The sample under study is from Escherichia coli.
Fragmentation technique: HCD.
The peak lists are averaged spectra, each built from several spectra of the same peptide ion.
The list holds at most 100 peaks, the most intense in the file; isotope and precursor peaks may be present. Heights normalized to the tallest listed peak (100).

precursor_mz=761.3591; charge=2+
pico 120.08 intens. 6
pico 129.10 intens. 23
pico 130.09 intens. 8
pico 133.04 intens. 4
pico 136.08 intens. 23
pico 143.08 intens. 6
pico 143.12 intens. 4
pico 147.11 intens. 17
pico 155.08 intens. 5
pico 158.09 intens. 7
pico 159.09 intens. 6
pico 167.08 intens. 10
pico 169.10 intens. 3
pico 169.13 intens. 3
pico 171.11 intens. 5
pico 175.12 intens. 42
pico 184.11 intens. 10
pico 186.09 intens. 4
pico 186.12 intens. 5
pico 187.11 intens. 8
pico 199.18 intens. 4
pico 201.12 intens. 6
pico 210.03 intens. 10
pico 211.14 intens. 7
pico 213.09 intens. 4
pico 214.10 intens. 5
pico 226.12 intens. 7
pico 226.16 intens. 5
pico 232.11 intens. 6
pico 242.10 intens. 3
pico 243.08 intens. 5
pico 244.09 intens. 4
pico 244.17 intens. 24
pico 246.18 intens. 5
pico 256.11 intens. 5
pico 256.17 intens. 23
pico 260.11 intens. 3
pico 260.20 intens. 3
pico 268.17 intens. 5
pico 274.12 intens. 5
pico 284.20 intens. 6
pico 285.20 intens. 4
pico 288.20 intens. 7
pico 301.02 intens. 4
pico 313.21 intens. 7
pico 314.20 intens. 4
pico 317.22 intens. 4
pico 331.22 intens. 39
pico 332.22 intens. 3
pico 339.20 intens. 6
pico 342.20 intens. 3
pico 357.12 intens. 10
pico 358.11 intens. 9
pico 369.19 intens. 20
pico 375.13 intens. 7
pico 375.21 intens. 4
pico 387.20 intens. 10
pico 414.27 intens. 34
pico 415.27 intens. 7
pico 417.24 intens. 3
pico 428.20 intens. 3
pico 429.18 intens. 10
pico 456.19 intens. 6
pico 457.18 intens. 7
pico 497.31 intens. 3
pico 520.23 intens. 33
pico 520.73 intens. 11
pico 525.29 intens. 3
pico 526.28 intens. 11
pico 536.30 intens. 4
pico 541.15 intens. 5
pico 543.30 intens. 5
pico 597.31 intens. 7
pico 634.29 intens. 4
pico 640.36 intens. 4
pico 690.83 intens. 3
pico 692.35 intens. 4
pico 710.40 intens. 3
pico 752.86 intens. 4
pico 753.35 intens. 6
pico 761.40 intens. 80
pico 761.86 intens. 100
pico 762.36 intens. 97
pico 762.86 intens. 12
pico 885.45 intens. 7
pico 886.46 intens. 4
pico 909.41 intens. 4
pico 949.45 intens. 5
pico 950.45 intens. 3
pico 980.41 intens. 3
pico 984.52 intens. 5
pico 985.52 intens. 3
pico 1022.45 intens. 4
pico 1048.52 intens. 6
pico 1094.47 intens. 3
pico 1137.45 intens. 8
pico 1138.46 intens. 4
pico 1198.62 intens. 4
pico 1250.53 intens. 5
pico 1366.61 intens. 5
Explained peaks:
m/z 414.27: y4
m/z 129.10: y1-18
m/z 147.11: y1
m/z 357.12: b3-18
m/z 358.11: b3-17
m/z 130.09: y1-17
m/z 885.45: y8-64
m/z 375.13: b3
m/z 457.18: b4-17
m/z 415.27: y4 isotope
m/z 232.11: a2
m/z 456.19: b4-18
m/z 1048.52: y9
m/z 949.45: y8
m/z 243.08: b2-17
m/z 268.17: internal PGL
m/z 984.52: y9-64
m/z 317.22: y3
m/z 1198.62: y11-64
m/z 886.46: y8-64 isotope
m/z 692.35: y6
m/z 242.10: b2-18
m/z 260.11: b2
m/z 950.45: y8 isotope
m/z 497.31: y5-64
m/z 985.52: y9-64 isotope
m/z 260.20: y2
ID: QMDVVEQMM[Oxidation]PGLK [0.70]; alternatively QMDVVEQM[Oxidation]MPGLK [0.30]
Organism: Escherichia coli